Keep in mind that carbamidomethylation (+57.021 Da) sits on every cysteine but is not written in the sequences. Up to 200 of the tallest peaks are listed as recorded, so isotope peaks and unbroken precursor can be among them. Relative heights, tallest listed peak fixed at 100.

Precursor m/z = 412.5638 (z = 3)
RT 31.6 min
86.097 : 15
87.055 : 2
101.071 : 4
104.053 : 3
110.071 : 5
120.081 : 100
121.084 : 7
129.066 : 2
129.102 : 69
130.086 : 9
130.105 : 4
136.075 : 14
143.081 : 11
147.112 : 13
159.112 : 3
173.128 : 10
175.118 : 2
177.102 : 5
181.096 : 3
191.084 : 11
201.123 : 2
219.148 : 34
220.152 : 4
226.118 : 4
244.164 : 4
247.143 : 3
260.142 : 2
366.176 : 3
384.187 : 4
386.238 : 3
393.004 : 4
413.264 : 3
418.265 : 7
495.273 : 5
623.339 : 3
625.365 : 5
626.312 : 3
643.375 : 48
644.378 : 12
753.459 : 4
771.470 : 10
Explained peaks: 147.112 y1 +K; 418.265 y4 +GTL; 643.375 y6 +PQ; 771.470 y7 +K; 386.238 y7²⁺; 495.273 y9²⁺ +SM; 247.143 b2 +FV; 129.102 y1-H2O; 130.086 y1-NH3; 201.123 y4-NH3²⁺; 625.365 y6-H2O; 753.459 y7-H2O; 219.148 a2; 226.118 int(PQ); 260.142 int(MK); 384.187 int(PQGT); 86.097 Imm-L/I; 101.071 Imm-Q; 104.053 Imm-M; 120.081 Imm-F; 121.084 Imm-F M+1; 130.105 y1-H2O M+1; 220.152 a2 M+1; 644.378 y6 M+1
Ranking:
1. FVSMKPQGTLK (99%)
Modified residues: none | Calculated mass: 1234.6744 Da | Mass error: -3.9 ppm | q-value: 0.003

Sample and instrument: The analysed material came from Bos taurus. Sample conditions: strain: TBL20 (BL20 infected with Theileria annulata Hissar); material: extracellular vesicles from culture supernatant; treatment: Theileria annulata infection; time: 12 hours conditioning; medium: RPMI with 20% EV-depleted fetal calf serum; extract: ultracentrifugation EV pellet, tryptic digest. The proteins were cleaved with trypsin. The instrument in this experiment was Q Exactive.